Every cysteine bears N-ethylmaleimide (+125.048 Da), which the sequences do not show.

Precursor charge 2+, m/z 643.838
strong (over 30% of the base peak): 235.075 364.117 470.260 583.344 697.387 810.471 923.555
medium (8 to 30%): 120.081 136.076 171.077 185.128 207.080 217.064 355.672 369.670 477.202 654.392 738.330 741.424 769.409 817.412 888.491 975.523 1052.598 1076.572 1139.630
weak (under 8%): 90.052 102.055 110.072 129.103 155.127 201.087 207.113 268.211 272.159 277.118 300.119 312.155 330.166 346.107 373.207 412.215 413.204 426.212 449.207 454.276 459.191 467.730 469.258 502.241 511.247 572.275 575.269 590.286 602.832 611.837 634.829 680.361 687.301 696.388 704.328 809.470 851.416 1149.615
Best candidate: M[Oxidation]SELLNLPTSR[Label:13C(6)15N(4)]
Certainty: firm
Calculated monoisotopic mass: 1285.6576 Da | Protein: GH11341p (Rpn5, Q9V3Z4) | Residues: 419-429 | Taxon: Drosophila melanogaster | Order not fixed by the main ion series: none
Ion assignments: 102.055 immonium E | 171.077 b2-CH4SO | 185.128 y1 | 207.080 a2 | 217.064 b2-H2O | 235.075 b2 | 272.159 y2 | 300.119 b3-CH4SO | 312.155 int SEL-H2O | 330.166 int SEL | 346.107 b3-H2O | 364.117 b3 | 373.207 y3 | 413.204 b4-CH4SO | 449.207 a4 | 459.191 b4-H2O | 470.260 y4 | 477.202 b4 | 572.275 b5-H2O | 583.344 y5 | 590.286 b5 | 611.837 p-CH4SO 2+ | 634.829 p-H2O 2+ | 680.361 y6-NH3 | 687.301 b6-NH3 | 697.387 y6 | 704.328 b6 | 810.471 y7 | 817.412 b7 | 923.555 y8 | 1052.598 y9 | 1139.630 y10

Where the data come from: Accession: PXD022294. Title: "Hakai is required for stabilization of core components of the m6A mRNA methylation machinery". Origin (species): Drosophila melanogaster. The study asks how the E3 ubiquitin ligase Hakai contributes to the m6A mRNA methyltransferase complex in Drosophila S2R+ cells. Proteome analyses compared Hakai-depleted cells with lacZ dsRNA control cells using SILAC forward and reverse label swaps, and label-free proteomes were acquired for control knockdowns. Sample details: strain: S2R+; material: cells; silac mix: Hakai knockdown (heavy) vs lacZ control knockdown (light), forward. Cleaved with trypsin. Spectra were recorded on Q Exactive Plus using HCD fragmentation.